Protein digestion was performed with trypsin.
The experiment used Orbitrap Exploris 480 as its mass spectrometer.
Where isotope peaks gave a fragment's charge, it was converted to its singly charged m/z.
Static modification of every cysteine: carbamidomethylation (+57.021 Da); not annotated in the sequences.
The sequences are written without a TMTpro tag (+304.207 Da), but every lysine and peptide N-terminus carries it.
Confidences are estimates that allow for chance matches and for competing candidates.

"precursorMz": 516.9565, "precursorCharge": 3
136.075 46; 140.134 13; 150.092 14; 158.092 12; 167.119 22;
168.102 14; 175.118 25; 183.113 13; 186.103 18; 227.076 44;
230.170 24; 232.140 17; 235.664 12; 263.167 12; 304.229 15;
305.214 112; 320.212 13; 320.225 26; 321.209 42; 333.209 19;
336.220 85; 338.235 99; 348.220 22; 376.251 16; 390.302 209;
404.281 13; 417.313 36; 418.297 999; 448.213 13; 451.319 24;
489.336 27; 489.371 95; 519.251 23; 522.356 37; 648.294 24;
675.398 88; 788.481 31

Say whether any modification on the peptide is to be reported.
None to report.

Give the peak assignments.
158.092 = y(1)-NH3+ | 175.118 = y(1)+ | 232.140 = y(2)+ | 305.214 = intact tag | 390.302 = a(1)+ | 418.297 = b(1)+ | 448.213 = y(4)+ | 489.336 = b(2)+ | 519.251 = y(5)+ | 648.294 = y(6)+ | 675.398 = b(4)+ | 788.481 = b(5)+

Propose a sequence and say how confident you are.
LAGELLEASEGR
Match probability: 99%

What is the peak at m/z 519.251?
That's y(5)+ at m/z 519.251, in other words the last 5 residues (ASEGR), charge 1+.

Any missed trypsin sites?
It has none.

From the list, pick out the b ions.
b1, b2, b4 and b5.

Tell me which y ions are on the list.
y1, y2, y4, y5 and y6.